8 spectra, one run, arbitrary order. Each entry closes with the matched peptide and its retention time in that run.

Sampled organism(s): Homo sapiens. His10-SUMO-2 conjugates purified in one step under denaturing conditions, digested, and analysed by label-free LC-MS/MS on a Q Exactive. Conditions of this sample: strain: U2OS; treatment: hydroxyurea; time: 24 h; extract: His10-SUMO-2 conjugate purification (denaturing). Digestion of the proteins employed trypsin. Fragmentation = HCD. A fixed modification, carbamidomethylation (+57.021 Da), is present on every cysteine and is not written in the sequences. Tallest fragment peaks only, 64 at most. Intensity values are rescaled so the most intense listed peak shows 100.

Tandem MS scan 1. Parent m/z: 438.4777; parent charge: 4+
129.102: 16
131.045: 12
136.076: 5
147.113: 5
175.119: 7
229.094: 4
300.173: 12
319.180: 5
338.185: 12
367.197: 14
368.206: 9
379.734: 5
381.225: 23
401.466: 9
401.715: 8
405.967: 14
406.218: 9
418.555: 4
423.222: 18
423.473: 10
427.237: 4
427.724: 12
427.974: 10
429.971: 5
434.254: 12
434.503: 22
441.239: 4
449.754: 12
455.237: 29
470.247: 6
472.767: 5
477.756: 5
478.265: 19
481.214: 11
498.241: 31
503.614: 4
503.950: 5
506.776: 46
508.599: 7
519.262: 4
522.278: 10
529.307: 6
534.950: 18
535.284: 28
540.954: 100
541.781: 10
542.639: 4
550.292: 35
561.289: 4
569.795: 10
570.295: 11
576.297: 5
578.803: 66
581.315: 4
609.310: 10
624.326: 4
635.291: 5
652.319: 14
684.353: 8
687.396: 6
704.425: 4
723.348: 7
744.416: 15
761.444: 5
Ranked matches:
- (carb)-SPRGGPGSGGHGPLRYR (confidence 99%)
Matched peaks: 175.119 -> y1; 338.185 -> y2; 704.425 -> y5; 761.444 -> y6; 381.225 -> y6 2+; 449.754 -> y7 2+; 300.173 -> y7 3+; 478.265 -> y8 2+; 319.180 -> y8 3+; 506.776 -> y9 2+; 550.292 -> y10 2+; 367.197 -> y10 3+; 578.803 -> y11 2+; 418.555 -> y12 3+; 684.353 -> y14 2+; 508.599 -> y15 3+; 540.954 -> y16 3+; 405.967 -> y16 4+; 131.045 -> b1; 498.241 -> b5; 652.319 -> b7; 687.396 -> y5-NH3; 744.416 -> y6-NH3; 441.239 -> y7-NH3 2+; 541.781 -> y10-NH3 2+; 569.795 -> y11-H2O 2+; 570.295 -> y11-NH3 2+; 481.214 -> b5-NH3; 635.291 -> b7-NH3; 470.247 -> a5; 624.326 -> a7; 368.206 -> int(PRGG); 522.278 -> int(PRGGPG); 136.076 -> Imm-Y; 406.218 -> y16 4+ 13C
Recorded at 25.2 min

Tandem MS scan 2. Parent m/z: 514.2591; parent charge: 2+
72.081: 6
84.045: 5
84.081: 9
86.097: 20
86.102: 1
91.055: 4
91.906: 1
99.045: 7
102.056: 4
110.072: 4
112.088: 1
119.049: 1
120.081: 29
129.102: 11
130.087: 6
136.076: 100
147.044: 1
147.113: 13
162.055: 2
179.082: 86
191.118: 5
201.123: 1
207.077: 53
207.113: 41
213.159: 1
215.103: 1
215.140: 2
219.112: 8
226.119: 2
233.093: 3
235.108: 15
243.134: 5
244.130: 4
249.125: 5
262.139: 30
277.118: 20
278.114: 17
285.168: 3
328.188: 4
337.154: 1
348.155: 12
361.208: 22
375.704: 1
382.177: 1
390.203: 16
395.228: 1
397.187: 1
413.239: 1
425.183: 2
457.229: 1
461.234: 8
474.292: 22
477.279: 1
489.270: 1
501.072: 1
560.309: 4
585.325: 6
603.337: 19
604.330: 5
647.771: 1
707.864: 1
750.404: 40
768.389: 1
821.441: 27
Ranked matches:
- (carb)-YAFELVDK (confidence 99%)
Matched peaks: 147.113 -> y1; 262.139 -> y2; 361.208 -> y3; 474.292 -> y4; 603.337 -> y5; 750.404 -> y6; 375.704 -> y6 2+; 821.441 -> y7; 207.077 -> b1; 278.114 -> b2; 425.183 -> b3; 129.102 -> y1-H2O; 130.087 -> y1-NH3; 244.130 -> y2-H2O; 585.325 -> y5-H2O; 179.082 -> a1; 397.187 -> a3; 191.118 -> int(AF-CO); 213.159 -> int(LV); 215.103 -> int(VD); 215.140 -> int(EL-CO); 219.112 -> int(AF); 243.134 -> int(EL); 249.125 -> int(FE-CO); 277.118 -> int(FE); 328.188 -> int(LVD); 348.155 -> int(AFE); 390.203 -> int(FEL); 457.229 -> int(ELVD); 489.270 -> int(FELV); 72.081 -> Imm-V; 84.045 -> Imm-E-H2O; 84.081 -> Imm-K-NH3; 86.097 -> Imm-L/I; 102.056 -> Imm-E; 120.081 -> Imm-F; 136.076 -> Imm-Y
Recorded at 76.3 min

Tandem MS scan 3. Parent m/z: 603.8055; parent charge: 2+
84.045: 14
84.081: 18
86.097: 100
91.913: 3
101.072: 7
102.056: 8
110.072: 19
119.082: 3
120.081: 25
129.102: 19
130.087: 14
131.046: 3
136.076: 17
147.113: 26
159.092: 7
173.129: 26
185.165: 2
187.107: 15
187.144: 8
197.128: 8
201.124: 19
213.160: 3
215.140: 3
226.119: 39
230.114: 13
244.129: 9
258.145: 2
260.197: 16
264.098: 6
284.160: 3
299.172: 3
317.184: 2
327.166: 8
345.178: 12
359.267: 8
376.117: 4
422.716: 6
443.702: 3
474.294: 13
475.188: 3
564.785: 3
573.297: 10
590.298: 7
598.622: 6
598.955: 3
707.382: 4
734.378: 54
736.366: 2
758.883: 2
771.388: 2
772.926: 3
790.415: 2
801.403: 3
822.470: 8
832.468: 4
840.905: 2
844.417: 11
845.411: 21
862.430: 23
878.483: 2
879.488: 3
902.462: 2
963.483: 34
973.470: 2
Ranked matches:
- (carb)-SLTQMEDVLK (confidence 99%)
Matched peaks: 147.113 -> y1; 260.197 -> y2; 359.267 -> y3; 474.294 -> y4; 734.378 -> y6; 862.430 -> y7; 963.483 -> y8; 131.046 -> b1; 244.129 -> b2; 345.178 -> b3; 129.102 -> y1-H2O; 130.087 -> y1-NH3; 844.417 -> y7-H2O; 845.411 -> y7-NH3; 422.716 -> y7-H2O 2+; 226.119 -> b2-H2O; 327.166 -> b3-H2O; 317.184 -> a3; 185.165 -> int(VL-CO); 187.144 -> int(LT-CO); 197.128 -> int(LT-H2O); 213.160 -> int(VL); 215.140 -> int(LT); 230.114 -> int(TQ); 376.117 -> int(MED); 475.188 -> int(MEDV); 84.045 -> Imm-E-H2O; 84.081 -> Imm-K-NH3; 86.097 -> Imm-L/I; 101.072 -> Imm-Q; 102.056 -> Imm-E
Recorded at 77.5 min

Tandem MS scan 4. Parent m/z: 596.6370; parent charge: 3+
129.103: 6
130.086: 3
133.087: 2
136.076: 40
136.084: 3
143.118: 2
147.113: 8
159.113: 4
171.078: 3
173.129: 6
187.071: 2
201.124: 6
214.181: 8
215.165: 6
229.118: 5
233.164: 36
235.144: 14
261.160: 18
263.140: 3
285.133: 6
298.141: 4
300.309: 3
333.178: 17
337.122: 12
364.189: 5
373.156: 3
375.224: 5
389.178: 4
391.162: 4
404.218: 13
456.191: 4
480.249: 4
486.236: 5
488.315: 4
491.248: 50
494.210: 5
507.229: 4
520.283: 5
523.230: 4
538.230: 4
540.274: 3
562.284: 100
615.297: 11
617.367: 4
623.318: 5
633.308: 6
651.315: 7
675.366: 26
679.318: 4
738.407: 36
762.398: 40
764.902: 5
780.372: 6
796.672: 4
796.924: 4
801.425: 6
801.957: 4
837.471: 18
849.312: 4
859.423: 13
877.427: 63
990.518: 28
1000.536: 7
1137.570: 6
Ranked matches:
- LFSTAMFLDSLASAGEK (confidence 99%)
Matched peaks: 147.113 -> y1; 333.178 -> y3; 404.218 -> y4; 491.248 -> y5; 562.284 -> y6; 675.366 -> y7; 762.398 -> y8; 877.427 -> y9; 990.518 -> y10; 1137.570 -> y11; 261.160 -> b2; 520.283 -> b5; 651.315 -> b6; 129.103 -> y1-H2O; 130.086 -> y1-NH3; 859.423 -> y9-H2O; 633.308 -> b6-H2O; 780.372 -> b7-H2O; 233.164 -> a2; 173.129 -> int(SL-CO); 187.071 -> int(GE); 201.124 -> int(SL); 229.118 -> int(LD); 391.162 -> int(STAM); 507.229 -> int(MFLD)
Recorded at 90.1 min

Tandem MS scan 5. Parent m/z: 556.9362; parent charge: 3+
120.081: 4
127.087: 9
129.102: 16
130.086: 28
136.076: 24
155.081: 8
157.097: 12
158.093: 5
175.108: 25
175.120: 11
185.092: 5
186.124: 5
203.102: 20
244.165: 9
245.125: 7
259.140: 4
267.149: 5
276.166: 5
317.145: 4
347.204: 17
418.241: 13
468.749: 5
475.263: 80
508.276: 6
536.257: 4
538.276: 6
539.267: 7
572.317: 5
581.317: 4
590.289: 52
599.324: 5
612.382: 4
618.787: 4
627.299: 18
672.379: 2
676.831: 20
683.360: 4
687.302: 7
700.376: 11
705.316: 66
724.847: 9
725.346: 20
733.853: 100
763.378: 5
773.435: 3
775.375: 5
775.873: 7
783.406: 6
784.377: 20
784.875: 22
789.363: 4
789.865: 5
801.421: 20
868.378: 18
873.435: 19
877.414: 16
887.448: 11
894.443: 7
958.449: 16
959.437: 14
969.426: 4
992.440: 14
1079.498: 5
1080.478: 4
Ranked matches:
- TTNVRQTYDDGAATR (confidence 99%)
Matched peaks: 175.120 -> y1; 276.166 -> y2; 347.204 -> y3; 418.241 -> y4; 475.263 -> y5; 590.289 -> y6; 705.316 -> y7; 868.378 -> y8; 969.426 -> y9; 627.299 -> y11 2+; 676.831 -> y12 2+; 733.853 -> y13 2+; 784.377 -> y14 2+; 203.102 -> b2; 317.145 -> b3; 572.317 -> b5; 700.376 -> b6; 801.421 -> b7; 158.093 -> y1-NH3; 259.140 -> y2-NH3; 687.302 -> y7-H2O; 618.787 -> y11-NH3 2+; 724.847 -> y13-H2O 2+; 725.346 -> y13-NH3 2+; 775.375 -> y14-H2O 2+; 185.092 -> b2-H2O; 783.406 -> b7-H2O; 175.108 -> a2; 672.379 -> a6; 136.076 -> Imm-Y; 775.873 -> y14-H2O 2+ 13C; 784.875 -> y14 2+ 13C
Recorded at 22.5 min

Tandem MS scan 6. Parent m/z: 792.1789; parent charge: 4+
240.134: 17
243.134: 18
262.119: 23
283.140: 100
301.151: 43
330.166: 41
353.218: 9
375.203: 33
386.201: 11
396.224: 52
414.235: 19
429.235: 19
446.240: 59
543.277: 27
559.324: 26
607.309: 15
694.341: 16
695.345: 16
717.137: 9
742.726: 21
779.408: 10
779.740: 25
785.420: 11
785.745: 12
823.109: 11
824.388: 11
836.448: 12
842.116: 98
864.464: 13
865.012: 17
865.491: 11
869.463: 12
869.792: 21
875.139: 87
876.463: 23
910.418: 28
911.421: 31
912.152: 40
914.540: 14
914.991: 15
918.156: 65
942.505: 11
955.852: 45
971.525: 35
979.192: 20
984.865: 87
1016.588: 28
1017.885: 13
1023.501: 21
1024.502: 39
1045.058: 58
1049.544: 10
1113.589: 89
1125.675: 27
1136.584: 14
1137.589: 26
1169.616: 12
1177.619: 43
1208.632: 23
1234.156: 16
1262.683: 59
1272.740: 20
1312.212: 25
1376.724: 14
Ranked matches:
- (carb)-AVSLEVGLQHFLSFLSSMRRPILACYK (confidence 90%)
Matched peaks: 864.464 -> y7; 914.991 -> y15 2+; 971.525 -> y16 2+; 1045.058 -> y17 2+; 1113.589 -> y18 2+; 742.726 -> y18 3+; 1177.619 -> y19 2+; 785.420 -> y19 3+; 1234.156 -> y20 2+; 823.109 -> y20 3+; 1262.683 -> y21 2+; 842.116 -> y21 3+; 1312.212 -> y22 2+; 875.139 -> y22 3+; 1376.724 -> y23 2+; 918.156 -> y23 3+; 955.852 -> y24 3+; 717.137 -> y24 4+; 984.865 -> y25 3+; 1017.885 -> y26 3+; 301.151 -> b3; 414.235 -> b4; 543.277 -> b5; 283.140 -> b3-H2O; 396.224 -> b4-H2O; 243.134 -> int(LE); 330.166 -> int(SLE); 429.235 -> int(VSLE)
Recorded at 102.7 min

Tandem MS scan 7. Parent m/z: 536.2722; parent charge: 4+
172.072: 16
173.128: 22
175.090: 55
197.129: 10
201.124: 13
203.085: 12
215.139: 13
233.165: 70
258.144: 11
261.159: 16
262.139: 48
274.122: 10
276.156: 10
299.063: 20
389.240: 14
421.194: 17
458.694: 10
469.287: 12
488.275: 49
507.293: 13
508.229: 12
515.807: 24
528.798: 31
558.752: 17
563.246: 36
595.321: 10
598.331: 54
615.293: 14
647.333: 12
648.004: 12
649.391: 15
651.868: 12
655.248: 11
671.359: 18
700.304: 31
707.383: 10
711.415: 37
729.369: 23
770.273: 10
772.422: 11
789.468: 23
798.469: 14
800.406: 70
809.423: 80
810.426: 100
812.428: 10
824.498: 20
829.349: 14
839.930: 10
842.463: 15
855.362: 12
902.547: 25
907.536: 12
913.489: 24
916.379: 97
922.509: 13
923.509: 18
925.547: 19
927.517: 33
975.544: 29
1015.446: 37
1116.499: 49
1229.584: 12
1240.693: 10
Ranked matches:
- AMARLQELLTVSEHWDDK (confidence 99%)
Matched peaks: 262.139 -> y2; 563.246 -> y4; 700.304 -> y5; 829.349 -> y6; 916.379 -> y7; 458.694 -> y7 2+; 1015.446 -> y8; 508.229 -> y8 2+; 1116.499 -> y9; 558.752 -> y9 2+; 1229.584 -> y10; 615.293 -> y10 2+; 647.333 -> y16 3+; 203.085 -> b2; 274.122 -> b3; 671.359 -> b6; 800.406 -> b7; 913.489 -> b8; 175.090 -> a2; 469.287 -> int(ARLQ)
Recorded at 72.7 min

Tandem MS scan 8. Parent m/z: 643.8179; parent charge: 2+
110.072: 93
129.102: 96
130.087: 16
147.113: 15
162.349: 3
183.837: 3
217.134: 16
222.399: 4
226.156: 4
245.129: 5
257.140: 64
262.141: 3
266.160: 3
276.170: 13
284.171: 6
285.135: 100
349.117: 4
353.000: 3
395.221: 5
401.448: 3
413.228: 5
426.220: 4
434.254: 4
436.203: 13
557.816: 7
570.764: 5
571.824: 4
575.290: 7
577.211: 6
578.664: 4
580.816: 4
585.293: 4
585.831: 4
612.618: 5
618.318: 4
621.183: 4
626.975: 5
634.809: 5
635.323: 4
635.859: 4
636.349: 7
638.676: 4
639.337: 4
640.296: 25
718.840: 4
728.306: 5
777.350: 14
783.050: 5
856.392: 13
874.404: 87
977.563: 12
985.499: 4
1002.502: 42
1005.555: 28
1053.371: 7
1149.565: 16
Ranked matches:
- HFKPHGFSSDK (confidence 99%)
Matched peaks: 147.113 -> y1; 262.141 -> y2; 436.203 -> y4; 640.296 -> y6; 777.350 -> y7; 874.404 -> y8; 1002.502 -> y9; 1149.565 -> y10; 575.290 -> y10 2+; 285.135 -> b2; 413.228 -> b3; 426.220 -> b7 2+; 570.764 -> b10 2+; 129.102 -> y1-H2O; 130.087 -> y1-NH3; 856.392 -> y8-H2O; 395.221 -> b3-H2O; 257.140 -> a2; 634.809 -> p-H2O 2+; 226.156 -> int(KP); 276.170 -> int(FK); 110.072 -> Imm-H
Recorded at 12.5 min